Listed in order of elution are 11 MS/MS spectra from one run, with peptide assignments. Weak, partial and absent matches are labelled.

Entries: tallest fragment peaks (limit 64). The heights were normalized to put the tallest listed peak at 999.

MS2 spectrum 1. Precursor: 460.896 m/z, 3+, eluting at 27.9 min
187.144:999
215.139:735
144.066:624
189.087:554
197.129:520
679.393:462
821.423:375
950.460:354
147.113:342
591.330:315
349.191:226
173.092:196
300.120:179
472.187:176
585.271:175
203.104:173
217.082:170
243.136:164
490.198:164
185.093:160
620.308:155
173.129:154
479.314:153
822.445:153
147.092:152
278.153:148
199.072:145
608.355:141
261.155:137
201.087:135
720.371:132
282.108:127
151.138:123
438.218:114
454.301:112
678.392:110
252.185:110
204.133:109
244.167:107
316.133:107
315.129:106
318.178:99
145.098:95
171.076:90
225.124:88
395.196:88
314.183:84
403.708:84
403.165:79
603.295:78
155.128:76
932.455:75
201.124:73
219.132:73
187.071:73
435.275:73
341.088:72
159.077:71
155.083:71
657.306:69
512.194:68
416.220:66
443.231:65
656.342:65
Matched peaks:
147.113: y1+
278.153: y2+
349.191: y3+
591.330: y4+
720.371: y5+
821.423: y6+
950.460: y7+
217.082: b2+
932.455: y7-H2O+
199.072: b2-H2O+
300.120: b3-H2O+
189.087: a2+
Best hit: DTTLETEK[GG]AMK (0.99)
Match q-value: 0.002; Observed mass: 1379.666 Da

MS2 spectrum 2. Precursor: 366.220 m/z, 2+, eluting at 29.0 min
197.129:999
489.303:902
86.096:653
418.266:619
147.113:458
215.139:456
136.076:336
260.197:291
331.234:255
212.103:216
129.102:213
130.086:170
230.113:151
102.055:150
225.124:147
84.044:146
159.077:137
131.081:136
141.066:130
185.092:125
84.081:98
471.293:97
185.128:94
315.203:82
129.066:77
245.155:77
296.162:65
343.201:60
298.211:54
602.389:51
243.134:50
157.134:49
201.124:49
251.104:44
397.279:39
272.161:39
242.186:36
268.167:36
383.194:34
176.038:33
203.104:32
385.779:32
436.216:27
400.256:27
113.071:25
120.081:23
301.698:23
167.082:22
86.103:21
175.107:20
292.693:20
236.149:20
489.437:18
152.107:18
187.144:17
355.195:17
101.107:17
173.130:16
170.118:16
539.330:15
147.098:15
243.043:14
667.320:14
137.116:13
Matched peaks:
147.113: y1+
260.197: y2+
331.234: y3+
418.266: y4+
489.303: y5+
245.155: y5++
602.389: y6+
301.698: y6++
243.134: b2+
129.102: y1-H2O+
130.086: y1-NH3+
242.186: y2-H2O+
400.256: y4-H2O+
201.124: y4-NH3++
471.293: y5-H2O+
236.149: y5-H2O++
292.693: y6-H2O++
225.124: b2-H2O+
296.162: b3-H2O+
383.194: b4-H2O+
102.055: a1+
215.139: a2+
131.081: internal-AS-CO
141.066: internal-AS-H2O
157.134: internal-LA-CO
159.077: internal-AS
185.128: internal-LA
212.103: internal-ASA-H2O
230.113: internal-ASA
272.161: internal-LAS
343.201: internal-LASA
84.044: immonium E-H2O
84.081: immonium K-NH3
86.096: immonium L/I
101.107: immonium K
Best hit: ELASALK (0.90)
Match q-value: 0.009; Observed mass: 730.425 Da

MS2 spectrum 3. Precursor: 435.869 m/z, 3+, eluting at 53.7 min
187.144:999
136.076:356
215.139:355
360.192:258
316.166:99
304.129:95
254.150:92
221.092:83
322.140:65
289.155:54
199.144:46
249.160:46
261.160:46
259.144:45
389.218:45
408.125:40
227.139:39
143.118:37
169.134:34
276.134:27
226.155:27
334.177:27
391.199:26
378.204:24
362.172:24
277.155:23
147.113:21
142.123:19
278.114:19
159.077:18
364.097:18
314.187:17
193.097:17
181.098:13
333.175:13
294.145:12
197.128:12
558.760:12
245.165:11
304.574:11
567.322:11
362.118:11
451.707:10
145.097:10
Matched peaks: none
Best hit: no reliable match
Observed mass: 1304.585 Da

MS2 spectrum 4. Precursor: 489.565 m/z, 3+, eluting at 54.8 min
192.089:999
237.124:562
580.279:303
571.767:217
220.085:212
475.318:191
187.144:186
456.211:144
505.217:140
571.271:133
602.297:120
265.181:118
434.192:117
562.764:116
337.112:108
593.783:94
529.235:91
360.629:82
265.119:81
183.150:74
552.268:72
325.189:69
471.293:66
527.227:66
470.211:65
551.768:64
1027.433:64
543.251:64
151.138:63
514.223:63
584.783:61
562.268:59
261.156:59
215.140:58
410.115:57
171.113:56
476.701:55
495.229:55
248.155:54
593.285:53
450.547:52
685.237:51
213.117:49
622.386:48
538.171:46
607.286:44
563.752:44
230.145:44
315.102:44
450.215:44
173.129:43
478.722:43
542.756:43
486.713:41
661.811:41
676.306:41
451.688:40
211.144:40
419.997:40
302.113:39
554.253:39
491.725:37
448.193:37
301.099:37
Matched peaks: none
Best hit: none found
Observed mass: 1465.673 Da

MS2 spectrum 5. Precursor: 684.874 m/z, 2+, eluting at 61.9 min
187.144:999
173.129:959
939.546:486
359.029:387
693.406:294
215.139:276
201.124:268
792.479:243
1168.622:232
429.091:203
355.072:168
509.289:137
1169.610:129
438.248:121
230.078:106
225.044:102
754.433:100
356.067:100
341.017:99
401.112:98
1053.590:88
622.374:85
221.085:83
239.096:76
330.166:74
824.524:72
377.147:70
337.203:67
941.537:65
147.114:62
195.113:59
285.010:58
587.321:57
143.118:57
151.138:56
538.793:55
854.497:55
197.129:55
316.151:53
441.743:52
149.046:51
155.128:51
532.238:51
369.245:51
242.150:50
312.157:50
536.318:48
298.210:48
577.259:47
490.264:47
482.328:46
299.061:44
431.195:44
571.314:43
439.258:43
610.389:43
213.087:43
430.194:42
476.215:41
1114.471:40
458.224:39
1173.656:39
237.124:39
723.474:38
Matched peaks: none
Best hit: none found
Observed mass: 1367.733 Da

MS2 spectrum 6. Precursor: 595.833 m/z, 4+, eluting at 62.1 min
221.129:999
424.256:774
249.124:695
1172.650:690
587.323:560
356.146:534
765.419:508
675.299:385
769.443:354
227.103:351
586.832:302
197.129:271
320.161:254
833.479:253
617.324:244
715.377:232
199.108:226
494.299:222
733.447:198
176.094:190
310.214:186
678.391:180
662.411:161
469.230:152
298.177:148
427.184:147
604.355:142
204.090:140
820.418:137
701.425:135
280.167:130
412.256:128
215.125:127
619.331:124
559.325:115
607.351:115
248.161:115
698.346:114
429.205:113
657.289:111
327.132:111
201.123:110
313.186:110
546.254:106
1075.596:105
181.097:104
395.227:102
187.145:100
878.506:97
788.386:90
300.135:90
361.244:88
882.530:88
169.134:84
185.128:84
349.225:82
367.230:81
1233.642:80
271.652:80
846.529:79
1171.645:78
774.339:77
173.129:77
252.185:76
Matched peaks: none
Best hit: none found
Observed mass: 2379.303 Da

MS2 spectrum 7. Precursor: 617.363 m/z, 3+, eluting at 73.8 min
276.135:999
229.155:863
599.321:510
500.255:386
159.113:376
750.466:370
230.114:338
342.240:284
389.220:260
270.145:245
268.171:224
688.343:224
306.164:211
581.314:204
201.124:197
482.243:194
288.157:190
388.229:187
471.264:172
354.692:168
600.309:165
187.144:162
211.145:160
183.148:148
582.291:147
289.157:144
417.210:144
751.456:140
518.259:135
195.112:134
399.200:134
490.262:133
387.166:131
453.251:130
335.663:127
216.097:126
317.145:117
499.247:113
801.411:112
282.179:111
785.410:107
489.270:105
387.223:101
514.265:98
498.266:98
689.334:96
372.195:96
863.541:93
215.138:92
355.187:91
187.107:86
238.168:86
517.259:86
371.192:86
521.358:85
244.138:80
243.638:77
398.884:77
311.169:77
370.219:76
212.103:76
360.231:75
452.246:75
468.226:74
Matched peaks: none
Best hit: not identified
Observed mass: 1849.067 Da

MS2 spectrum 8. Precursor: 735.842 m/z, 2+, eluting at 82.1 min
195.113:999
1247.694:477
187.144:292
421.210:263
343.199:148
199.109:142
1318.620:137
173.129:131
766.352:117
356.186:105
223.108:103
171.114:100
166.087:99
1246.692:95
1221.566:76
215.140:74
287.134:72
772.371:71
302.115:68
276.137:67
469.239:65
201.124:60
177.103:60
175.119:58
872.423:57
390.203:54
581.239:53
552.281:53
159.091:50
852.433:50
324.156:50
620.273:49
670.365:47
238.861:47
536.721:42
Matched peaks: none
Best hit: not identified
Observed mass: 1469.669 Da

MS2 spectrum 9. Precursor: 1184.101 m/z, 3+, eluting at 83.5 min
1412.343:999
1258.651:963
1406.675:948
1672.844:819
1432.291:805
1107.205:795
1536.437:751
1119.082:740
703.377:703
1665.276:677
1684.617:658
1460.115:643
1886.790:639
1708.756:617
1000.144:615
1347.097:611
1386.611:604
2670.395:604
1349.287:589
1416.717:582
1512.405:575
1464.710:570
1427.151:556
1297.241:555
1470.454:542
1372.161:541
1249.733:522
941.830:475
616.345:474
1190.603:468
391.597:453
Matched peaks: none
Best hit: no peptide assigned
Observed mass: 3549.281 Da

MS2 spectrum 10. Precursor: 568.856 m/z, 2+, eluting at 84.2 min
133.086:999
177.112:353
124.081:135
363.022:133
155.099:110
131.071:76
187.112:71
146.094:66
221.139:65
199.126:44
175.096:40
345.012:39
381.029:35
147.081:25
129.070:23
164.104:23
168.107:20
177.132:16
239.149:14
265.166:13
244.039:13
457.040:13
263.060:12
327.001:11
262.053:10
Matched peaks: none
Best hit: no confident match
Observed mass: 1135.697 Da

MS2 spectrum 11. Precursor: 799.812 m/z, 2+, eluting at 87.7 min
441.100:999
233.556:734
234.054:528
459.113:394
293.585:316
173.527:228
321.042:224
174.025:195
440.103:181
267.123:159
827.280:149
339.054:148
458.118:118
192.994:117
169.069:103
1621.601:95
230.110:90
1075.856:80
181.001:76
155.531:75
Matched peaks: none
Best hit: no confident match
Observed mass: 1597.609 Da

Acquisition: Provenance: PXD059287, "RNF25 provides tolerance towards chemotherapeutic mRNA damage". Sample from Homo sapiens. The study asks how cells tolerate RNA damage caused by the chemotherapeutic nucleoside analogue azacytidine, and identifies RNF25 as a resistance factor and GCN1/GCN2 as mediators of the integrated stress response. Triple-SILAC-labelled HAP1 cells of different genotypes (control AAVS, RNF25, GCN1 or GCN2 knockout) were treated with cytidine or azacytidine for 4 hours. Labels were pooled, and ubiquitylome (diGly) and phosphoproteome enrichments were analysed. Enzymatic digestion was performed using trypsin. Instrument: Q Exactive Plus; fragmentation: HCD.